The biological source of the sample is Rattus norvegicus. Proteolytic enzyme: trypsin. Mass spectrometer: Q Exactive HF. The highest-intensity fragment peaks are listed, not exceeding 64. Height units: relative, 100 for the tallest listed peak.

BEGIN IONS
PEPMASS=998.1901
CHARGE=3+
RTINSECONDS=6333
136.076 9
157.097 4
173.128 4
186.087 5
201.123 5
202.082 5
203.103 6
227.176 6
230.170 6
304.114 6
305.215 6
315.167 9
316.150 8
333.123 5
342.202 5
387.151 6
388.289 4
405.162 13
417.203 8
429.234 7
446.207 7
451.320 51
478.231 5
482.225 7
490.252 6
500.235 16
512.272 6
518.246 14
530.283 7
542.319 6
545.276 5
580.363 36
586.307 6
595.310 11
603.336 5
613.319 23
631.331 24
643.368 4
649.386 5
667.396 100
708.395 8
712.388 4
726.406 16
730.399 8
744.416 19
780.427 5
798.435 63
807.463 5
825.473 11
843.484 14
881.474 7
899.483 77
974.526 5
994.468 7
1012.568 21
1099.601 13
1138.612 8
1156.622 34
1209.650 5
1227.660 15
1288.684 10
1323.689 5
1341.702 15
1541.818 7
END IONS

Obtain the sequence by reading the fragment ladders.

Converting the precursor at m/z 998.1901 (3+) to neutral mass gives 2991.548 Da.

Starting from water plus a proton (19.018), the y series reads from the C-terminus:
y1 451.320: +432.302 = K(+304.21)
y2 580.363: +129.043 = E
y3 667.396: +87.033 = S
y4 798.435: +131.039 = M
y5 899.483: +101.048 = T
y6 1012.568: +113.085 = L/I
y7 1099.601: +87.033 = S
y8 1156.622: +57.021 = G
y9 1227.660: +71.038 = A
y10 1341.702: +114.042 = N
y12 1541.818: +200.116 = a mass that would fit L/I + S, or T + V
Gap between the last y ion and the whole peptide (MH+): 1450.74 = residues not identified by this step

Series: b; read from: N-terminus; start: a proton (1.007):
b2 203.103: +202.096 = a mass that would fit A + M, or T + T
b4 405.162: +202.059 = a mass that would fit A + M, or D + S
b5 518.246: +113.084 = L/I
b6 631.331: +113.085 = L/I
b7 744.416: +113.085 = L/I
b8 843.484: +99.068 = V
b9 974.526: +131.042 = M
b(n) 1288.684: +314.158 = residues not identified by this step

Given the precursor mass, the b ion at 1288.684 and the y ion at 1541.818 break bonds that are 163.06 apart: Y

Putting the steps together: {202.096}{202.059}LLLVM{314.158}Y{200.116}NAGSLTMSEK[+304.2071]. This is not a full sequence. L is written for L/I.

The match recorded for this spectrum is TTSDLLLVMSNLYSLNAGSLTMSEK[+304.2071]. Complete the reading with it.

202.096 Da is TT, whose residues add up to 202.095.
202.059 Da is SD, whose residues add up to 202.059.
314.158 Da is SNL, whose residues add up to 314.159.
200.116 Da is SL, whose residues add up to 200.116.
The peptide's calculated mass is 2991.547 Da.

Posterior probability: 99%
Peak identities: 136.076 = imm(Y) | 173.128 = int. SL-CO | 186.087 = int. NA | 201.123 = int. SL | 202.082 = int. SN | 203.103 = b2 | 227.176 = int. LL | 304.114 = int. TSD | 305.215 = whole tag | 315.167 = int. SNL | 316.150 = int. SDL | 333.123 = int. MSN | 342.202 = int. DLL | 387.151 = b4-H2O | 405.162 = b4 | 429.234 = int. SDLL | 446.207 = int. MSNL | 451.320 = y1 | 478.231 = int. SNLY | 490.252 = a5 | 500.235 = b5-H2O | 518.246 = b5 | 580.363 = y2 | 603.336 = a6 | 613.319 = b6-H2O | 631.331 = b6 | 649.386 = y3-H2O | 667.396 = y3 | 726.406 = b7-H2O | 744.416 = b7 | 780.427 = y4-H2O | 798.435 = y4 | 825.473 = b8-H2O | 843.484 = b8 | 881.474 = y5-H2O | 899.483 = y5 | 974.526 = b9 | 1012.568 = y6 | 1099.601 = y7 | 1138.612 = y8-H2O | 1156.622 = y8 | 1209.650 = y9-H2O | 1227.660 = y9 | 1288.684 = b12 | 1323.689 = y10-H2O | 1341.702 = y10 | 1541.818 = y12